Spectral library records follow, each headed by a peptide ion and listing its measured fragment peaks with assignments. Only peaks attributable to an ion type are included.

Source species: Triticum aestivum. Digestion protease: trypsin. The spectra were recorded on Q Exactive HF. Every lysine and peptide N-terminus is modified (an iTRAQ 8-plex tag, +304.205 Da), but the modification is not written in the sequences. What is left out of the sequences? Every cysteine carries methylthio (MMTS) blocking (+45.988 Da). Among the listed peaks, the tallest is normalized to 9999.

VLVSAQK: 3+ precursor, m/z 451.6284
101.071 , 876 "immonium Q"
131.081 , 1331 "internal SA-CO"
159.076 , 955 "internal SA"
305.208 , 2284 "tag ion"
376.283 , 921 "a1"
404.277 , 9999 "b1"
489.367 , 901 "a2"
517.361 , 8709 "b2"
562.345 , 2482 "y2-NH3"
579.372 , 1349 "y2"
616.429 , 1922 "b3"
650.410 , 877 "y3"
685.450 , 1986 "b4-H2O"
703.460 , 863 "b4"
737.441 , 1403 "y4"
Conf.: 85%
Lower-ranked matches: IVVSAQK 10%